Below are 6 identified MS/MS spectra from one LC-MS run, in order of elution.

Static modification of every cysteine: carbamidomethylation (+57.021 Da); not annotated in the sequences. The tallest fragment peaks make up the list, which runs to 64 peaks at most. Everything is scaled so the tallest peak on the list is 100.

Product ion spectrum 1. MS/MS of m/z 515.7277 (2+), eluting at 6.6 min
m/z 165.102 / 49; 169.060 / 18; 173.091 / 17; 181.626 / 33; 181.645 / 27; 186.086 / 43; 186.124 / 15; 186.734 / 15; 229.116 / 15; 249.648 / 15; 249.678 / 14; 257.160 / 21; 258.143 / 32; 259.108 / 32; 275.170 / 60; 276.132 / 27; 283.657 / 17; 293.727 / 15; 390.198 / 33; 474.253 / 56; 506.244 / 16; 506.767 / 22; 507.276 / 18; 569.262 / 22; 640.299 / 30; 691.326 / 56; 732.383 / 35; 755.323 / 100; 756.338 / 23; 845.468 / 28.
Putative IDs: {"FQDATSM(ox)SK": "90%"}
PTMs: oxidation on M7
Theoretical neutral mass: 1029.4437 Da
Intensity explained: 29%
Peak annotations:
m/z 165.102 / 49 [?]; 169.060 / 18 [?]; 173.091 / 17 [?]; 181.626 / 33 [?]; 181.645 / 27 [?]; 186.086 / 43 [?]; 186.124 / 15 [?]; 186.734 / 15 [?]; 229.116 / 15 [?]; 249.648 / 15 [?]; 249.678 / 14 [?]; 257.160 / 21 [?]; 258.143 / 32 [?]; 259.108 / 32 [b2-NH3]; 275.170 / 60 [?]; 276.132 / 27 [b2]; 283.657 / 17 [?]; 293.727 / 15 [?]; 390.198 / 33 [?]; 474.253 / 56 [?]; 506.244 / 16 [?]; 506.767 / 22 [?]; 507.276 / 18 [?]; 569.262 / 22 [y5]; 640.299 / 30 [y6]; 691.326 / 56 [y7-CH4SO]; 732.383 / 35 [?]; 755.323 / 100 [y7]; 756.338 / 23 [?]; 845.468 / 28 [?].

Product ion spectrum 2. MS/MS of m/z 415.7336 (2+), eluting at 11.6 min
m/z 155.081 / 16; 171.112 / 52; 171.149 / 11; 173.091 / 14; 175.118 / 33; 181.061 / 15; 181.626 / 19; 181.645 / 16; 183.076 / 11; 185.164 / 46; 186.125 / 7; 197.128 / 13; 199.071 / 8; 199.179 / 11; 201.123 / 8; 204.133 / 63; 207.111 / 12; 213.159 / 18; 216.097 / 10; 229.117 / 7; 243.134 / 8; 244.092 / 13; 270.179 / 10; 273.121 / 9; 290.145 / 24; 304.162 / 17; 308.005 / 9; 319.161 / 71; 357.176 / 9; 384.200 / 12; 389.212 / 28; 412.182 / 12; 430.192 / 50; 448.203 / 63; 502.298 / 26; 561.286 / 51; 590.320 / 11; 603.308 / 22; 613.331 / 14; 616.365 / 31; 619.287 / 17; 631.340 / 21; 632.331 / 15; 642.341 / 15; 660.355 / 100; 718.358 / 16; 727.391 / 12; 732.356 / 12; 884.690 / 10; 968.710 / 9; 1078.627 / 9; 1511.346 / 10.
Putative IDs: {"AVVIEDGK": "99%"}
PTMs: none
Theoretical neutral mass: 829.4545 Da
Intensity explained: 49%
Peak annotations:
m/z 155.081 / 16 [?]; 171.112 / 52 [b2]; 171.149 / 11 [?]; 173.091 / 14 [?]; 175.118 / 33 [?]; 181.061 / 15 [?]; 181.626 / 19 [?]; 181.645 / 16 [?]; 183.076 / 11 [?]; 185.164 / 46 [int(VI-CO)]; 186.125 / 7 [y2-H2O]; 197.128 / 13 [?]; 199.071 / 8 [?]; 199.179 / 11 [?]; 201.123 / 8 [?]; 204.133 / 63 [y2]; 207.111 / 12 [?]; 213.159 / 18 [int(VI)]; 216.097 / 10 [?]; 229.117 / 7 [?]; 243.134 / 8 [int(IE)]; 244.092 / 13 [?]; 270.179 / 10 [b3]; 273.121 / 9 [?]; 290.145 / 24 [?]; 304.162 / 17 [?]; 308.005 / 9 [?]; 319.161 / 71 [y3]; 357.176 / 9 [?]; 384.200 / 12 [?]; 389.212 / 28 [?]; 412.182 / 12 [?]; 430.192 / 50 [y4-H2O]; 448.203 / 63 [y4]; 502.298 / 26 [?]; 561.286 / 51 [y5]; 590.320 / 11 [?]; 603.308 / 22 [?]; 613.331 / 14 [?]; 616.365 / 31 [?]; 619.287 / 17 [?]; 631.340 / 21 [?]; 632.331 / 15 [?]; 642.341 / 15 [y6-H2O]; 660.355 / 100 [y6]; 718.358 / 16 [?]; 727.391 / 12 [?]; 732.356 / 12 [?]; 884.690 / 10 [?]; 968.710 / 9 [?]; 1078.627 / 9 [?]; 1511.346 / 10 [?].

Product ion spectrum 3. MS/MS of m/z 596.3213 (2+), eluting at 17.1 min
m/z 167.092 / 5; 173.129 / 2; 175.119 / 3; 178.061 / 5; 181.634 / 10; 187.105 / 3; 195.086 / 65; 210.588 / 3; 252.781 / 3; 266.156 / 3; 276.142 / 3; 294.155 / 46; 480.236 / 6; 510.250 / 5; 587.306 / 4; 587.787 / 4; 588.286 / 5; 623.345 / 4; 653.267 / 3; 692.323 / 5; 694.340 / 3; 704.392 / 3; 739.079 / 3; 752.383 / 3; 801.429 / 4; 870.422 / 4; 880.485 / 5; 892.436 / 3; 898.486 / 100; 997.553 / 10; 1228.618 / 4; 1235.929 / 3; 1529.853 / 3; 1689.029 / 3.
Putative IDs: {"GHVPPTDVIEK": "90%"}
PTMs: none
Theoretical neutral mass: 1190.6295 Da
Intensity explained: 71%
Peak annotations:
m/z 167.092 / 5 [a2]; 173.129 / 2 [?]; 175.119 / 3 [?]; 178.061 / 5 [?]; 181.634 / 10 [?]; 187.105 / 3 [?]; 195.086 / 65 [b2]; 210.588 / 3 [?]; 252.781 / 3 [?]; 266.156 / 3 [a3]; 276.142 / 3 [b3-H2O]; 294.155 / 46 [b3]; 480.236 / 6 [?]; 510.250 / 5 [int(PPTDV)]; 587.306 / 4 [?]; 587.787 / 4 [?]; 588.286 / 5 [?]; 623.345 / 4 [?]; 653.267 / 3 [?]; 692.323 / 5 [?]; 694.340 / 3 [?]; 704.392 / 3 [?]; 739.079 / 3 [?]; 752.383 / 3 [?]; 801.429 / 4 [y7]; 870.422 / 4 [?]; 880.485 / 5 [?]; 892.436 / 3 [?]; 898.486 / 100 [y8]; 997.553 / 10 [y9]; 1228.618 / 4 [?]; 1235.929 / 3 [?]; 1529.853 / 3 [?]; 1689.029 / 3 [?].

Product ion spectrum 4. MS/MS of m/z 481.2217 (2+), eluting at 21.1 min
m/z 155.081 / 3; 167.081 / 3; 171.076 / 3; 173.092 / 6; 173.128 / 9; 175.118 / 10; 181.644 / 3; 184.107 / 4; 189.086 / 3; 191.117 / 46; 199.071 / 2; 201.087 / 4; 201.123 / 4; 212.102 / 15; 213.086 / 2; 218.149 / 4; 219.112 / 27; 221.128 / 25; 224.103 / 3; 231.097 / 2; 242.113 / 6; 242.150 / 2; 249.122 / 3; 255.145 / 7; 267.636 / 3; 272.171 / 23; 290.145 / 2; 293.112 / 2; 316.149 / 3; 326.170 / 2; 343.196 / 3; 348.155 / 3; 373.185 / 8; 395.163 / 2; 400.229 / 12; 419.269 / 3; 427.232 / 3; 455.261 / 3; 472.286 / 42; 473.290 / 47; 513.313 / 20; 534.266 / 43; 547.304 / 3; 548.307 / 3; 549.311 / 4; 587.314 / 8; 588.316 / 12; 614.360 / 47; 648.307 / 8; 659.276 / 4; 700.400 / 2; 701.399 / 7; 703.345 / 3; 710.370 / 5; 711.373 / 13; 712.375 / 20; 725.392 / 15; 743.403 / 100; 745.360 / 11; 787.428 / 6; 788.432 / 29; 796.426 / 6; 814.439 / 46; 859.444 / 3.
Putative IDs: {"ESPNPFDR": "90%"}
PTMs: none
Theoretical neutral mass: 960.4301 Da
Intensity explained: 12%
Peak annotations:
m/z 155.081 / 3 [?]; 167.081 / 3 [?]; 171.076 / 3 [?]; 173.092 / 6 [?]; 173.128 / 9 [?]; 175.118 / 10 [y1]; 181.644 / 3 [?]; 184.107 / 4 [?]; 189.086 / 3 [a2]; 191.117 / 46 [?]; 199.071 / 2 [b2-H2O]; 201.087 / 4 [?]; 201.123 / 4 [?]; 212.102 / 15 [?]; 213.086 / 2 [?]; 218.149 / 4 [?]; 219.112 / 27 [?]; 221.128 / 25 [?]; 224.103 / 3 [?]; 231.097 / 2 [?]; 242.113 / 6 [?]; 242.150 / 2 [?]; 249.122 / 3 [?]; 255.145 / 7 [?]; 267.636 / 3 [y4++]; 272.171 / 23 [?]; 290.145 / 2 [y2]; 293.112 / 2 [?]; 316.149 / 3 [?]; 326.170 / 2 [?]; 343.196 / 3 [?]; 348.155 / 3 [?]; 373.185 / 8 [y6++]; 395.163 / 2 [?]; 400.229 / 12 [?]; 419.269 / 3 [?]; 427.232 / 3 [?]; 455.261 / 3 [?]; 472.286 / 42 [?]; 473.290 / 47 [?]; 513.313 / 20 [?]; 534.266 / 43 [y4]; 547.304 / 3 [?]; 548.307 / 3 [?]; 549.311 / 4 [?]; 587.314 / 8 [?]; 588.316 / 12 [?]; 614.360 / 47 [?]; 648.307 / 8 [y5]; 659.276 / 4 [?]; 700.400 / 2 [?]; 701.399 / 7 [?]; 703.345 / 3 [?]; 710.370 / 5 [?]; 711.373 / 13 [?]; 712.375 / 20 [?]; 725.392 / 15 [?]; 743.403 / 100 [?]; 745.360 / 11 [y6]; 787.428 / 6 [?]; 788.432 / 29 [?]; 796.426 / 6 [?]; 814.439 / 46 [?]; 859.444 / 3 [?].
Likely co-fragmented peptide: FAETLQPR (2+), giving b2 219.112, y2 272.171, b3 348.155, y3 400.229, y4 513.313, y5 614.360, y6 743.403, y7 814.439

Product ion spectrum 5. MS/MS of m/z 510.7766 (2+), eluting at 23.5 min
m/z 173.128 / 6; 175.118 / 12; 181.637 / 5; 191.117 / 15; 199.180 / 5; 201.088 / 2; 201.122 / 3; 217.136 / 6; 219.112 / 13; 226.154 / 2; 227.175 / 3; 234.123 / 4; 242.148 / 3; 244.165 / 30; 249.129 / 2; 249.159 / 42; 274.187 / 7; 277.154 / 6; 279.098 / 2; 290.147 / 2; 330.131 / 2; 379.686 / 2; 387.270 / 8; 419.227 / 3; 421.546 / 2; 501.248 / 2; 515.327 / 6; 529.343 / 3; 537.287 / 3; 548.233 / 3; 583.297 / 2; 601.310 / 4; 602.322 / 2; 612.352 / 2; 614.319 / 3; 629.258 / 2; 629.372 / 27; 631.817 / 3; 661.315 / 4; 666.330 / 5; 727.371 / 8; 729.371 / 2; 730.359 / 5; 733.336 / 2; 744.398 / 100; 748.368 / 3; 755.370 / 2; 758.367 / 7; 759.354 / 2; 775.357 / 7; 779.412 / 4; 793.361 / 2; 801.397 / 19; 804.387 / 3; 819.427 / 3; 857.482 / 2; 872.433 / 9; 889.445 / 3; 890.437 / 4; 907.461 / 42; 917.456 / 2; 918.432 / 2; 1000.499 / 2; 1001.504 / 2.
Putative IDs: {"LYDNQLVR": "99%"}
PTMs: none
Theoretical neutral mass: 1019.5400 Da
Intensity explained: 54%
Peak annotations:
m/z 173.128 / 6 [?]; 175.118 / 12 [y1]; 181.637 / 5 [?]; 191.117 / 15 [?]; 199.180 / 5 [?]; 201.088 / 2 [?]; 201.122 / 3 [?]; 217.136 / 6 [?]; 219.112 / 13 [?]; 226.154 / 2 [?]; 227.175 / 3 [?]; 234.123 / 4 [?]; 242.148 / 3 [int(QL)]; 244.165 / 30 [?]; 249.129 / 2 [?]; 249.159 / 42 [a2]; 274.187 / 7 [y2]; 277.154 / 6 [b2]; 279.098 / 2 [int(YD)]; 290.147 / 2 [?]; 330.131 / 2 [?]; 379.686 / 2 [?]; 387.270 / 8 [y3]; 419.227 / 3 [?]; 421.546 / 2 [?]; 501.248 / 2 [?]; 515.327 / 6 [y4]; 529.343 / 3 [?]; 537.287 / 3 [?]; 548.233 / 3 [?]; 583.297 / 2 [?]; 601.310 / 4 [?]; 602.322 / 2 [?]; 612.352 / 2 [?]; 614.319 / 3 [?]; 629.258 / 2 [?]; 629.372 / 27 [y5]; 631.817 / 3 [?]; 661.315 / 4 [?]; 666.330 / 5 [?]; 727.371 / 8 [y6-NH3]; 729.371 / 2 [?]; 730.359 / 5 [?]; 733.336 / 2 [?]; 744.398 / 100 [y6]; 748.368 / 3 [?]; 755.370 / 2 [?]; 758.367 / 7 [?]; 759.354 / 2 [?]; 775.357 / 7 [?]; 779.412 / 4 [?]; 793.361 / 2 [?]; 801.397 / 19 [?]; 804.387 / 3 [?]; 819.427 / 3 [?]; 857.482 / 2 [?]; 872.433 / 9 [?]; 889.445 / 3 [y7-H2O]; 890.437 / 4 [y7-NH3]; 907.461 / 42 [y7]; 917.456 / 2 [?]; 918.432 / 2 [?]; 1000.499 / 2 [?]; 1001.504 / 2 [?].

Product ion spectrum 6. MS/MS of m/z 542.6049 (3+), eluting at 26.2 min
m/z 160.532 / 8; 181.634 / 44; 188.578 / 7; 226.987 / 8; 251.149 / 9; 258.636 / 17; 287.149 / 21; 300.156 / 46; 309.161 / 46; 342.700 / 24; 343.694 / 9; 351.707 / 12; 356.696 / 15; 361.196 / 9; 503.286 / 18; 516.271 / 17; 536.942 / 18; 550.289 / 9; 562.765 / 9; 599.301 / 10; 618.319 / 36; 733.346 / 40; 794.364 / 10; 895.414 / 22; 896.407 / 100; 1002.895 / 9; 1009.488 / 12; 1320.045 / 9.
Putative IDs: {"HIQHTIYDDLTNR": "99%"}
PTMs: none
Theoretical neutral mass: 1624.7958 Da
Intensity explained: 63%
Peak annotations:
m/z 160.532 / 8 [?]; 181.634 / 44 [?]; 188.578 / 7 [?]; 226.987 / 8 [?]; 251.149 / 9 [b2]; 258.636 / 17 [b4++]; 287.149 / 21 [?]; 300.156 / 46 [b5-H2O++]; 309.161 / 46 [b5++]; 342.700 / 24 [?]; 343.694 / 9 [?]; 351.707 / 12 [?]; 356.696 / 15 [b6-H2O++]; 361.196 / 9 [b3-H2O]; 503.286 / 18 [y4]; 516.271 / 17 [b4]; 536.942 / 18 [?]; 550.289 / 9 [?]; 562.765 / 9 [?]; 599.301 / 10 [b5-H2O]; 618.319 / 36 [y5]; 733.346 / 40 [y6]; 794.364 / 10 [?]; 895.414 / 22 [?]; 896.407 / 100 [y7]; 1002.895 / 9 [?]; 1009.488 / 12 [y8]; 1320.045 / 9 [?].

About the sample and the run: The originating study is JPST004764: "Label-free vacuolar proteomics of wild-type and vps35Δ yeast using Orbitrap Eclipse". The biological material was derived from Saccharomyces cerevisiae. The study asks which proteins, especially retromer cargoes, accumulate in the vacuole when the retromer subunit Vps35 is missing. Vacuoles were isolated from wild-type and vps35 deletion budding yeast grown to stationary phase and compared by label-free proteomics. The sample: strain: BY4741; material: isolated vacuoles; genotype: vps35 deletion; time: stationary phase. Proteolysis was carried out with trypsin. Note that the data were acquired on Orbitrap Eclipse with HCD fragmentation.